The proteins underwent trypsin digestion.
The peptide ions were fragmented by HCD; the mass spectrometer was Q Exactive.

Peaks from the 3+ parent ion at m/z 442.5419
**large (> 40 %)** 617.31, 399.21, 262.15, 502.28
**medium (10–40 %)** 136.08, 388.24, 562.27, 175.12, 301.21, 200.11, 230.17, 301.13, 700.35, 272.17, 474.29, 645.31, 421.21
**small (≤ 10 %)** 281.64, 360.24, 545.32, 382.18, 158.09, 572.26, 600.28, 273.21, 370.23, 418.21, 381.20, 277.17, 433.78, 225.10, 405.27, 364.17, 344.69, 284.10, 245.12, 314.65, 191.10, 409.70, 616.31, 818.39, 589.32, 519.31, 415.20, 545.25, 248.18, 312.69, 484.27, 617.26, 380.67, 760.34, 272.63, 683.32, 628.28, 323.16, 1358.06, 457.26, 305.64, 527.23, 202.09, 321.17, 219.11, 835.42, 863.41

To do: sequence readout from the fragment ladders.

The precursor at m/z 442.5419, charge 3+, has a neutral mass of 1324.604 Da.

Take water plus a proton (19.018) as the start and read the y series from the C-terminus:
y1 175.12: +156.10 = R
y2 262.15: +87.03 = S
y3 399.21: +137.06 = H
y4 562.27: +163.06 = Y
Taking the last y ion from MH+ leaves 763.34 = a stretch of undetermined residues

Series: b; read from: N-terminus; start: a proton (1.007):
b1 301.21: +300.20 = A with the terminal +229.16
b2 388.24: +87.03 = S
b3 502.28: +114.04 = N
b4 617.31: +115.03 = D

Given the precursor mass, the b ion at 617.31 and the y ion at 562.27 break bonds that are 147.04 apart: M(+15.99)

The spectrum matches (tmt)-ASNDM(ox)YHSR, whose calculated mass is 1324.603 Da.

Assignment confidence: firm, 99%
Identified fragments:
| m/z | ion |
|---|---|
| 136.08 | immonium Y |
| 158.09 | y_1-NH3 |
| 175.12 | y_1 |
| 191.10 | y_3-H2O++ |
| 200.11 | y_3++ |
| 225.10 | HS internal |
| 230.17 | whole tag |
| 245.12 | y_2-NH3 |
| 262.15 | y_2 |
| 272.63 | y_4-H2O++ |
| 273.21 | a_1 |
| 281.64 | y_4++ |
| 301.13 | YH internal |
| 301.21 | b_1 |
| 360.24 | a_2 |
| 370.23 | b_2-H2O |
| 381.20 | y_3-H2O |
| 382.18 | y_3-NH3 |
| 388.24 | b_2 |
| 399.21 | y_3 |
| 421.21 | prec-CH4SO+++ |
| 474.29 | a_3 |
| 484.27 | b_3-H2O |
| 502.28 | b_3 |
| 545.25 | y_4-NH3 |
| 562.27 | y_4 |
| 589.32 | a_4 |
| 600.28 | b_4-NH3 |
| 617.31 | b_4 |
| 645.31 | y_5-CH4SO |
| 700.35 | b_5-CH4SO |
| 760.34 | y_6-CH4SO |
| 863.41 | b_6-CH4SO |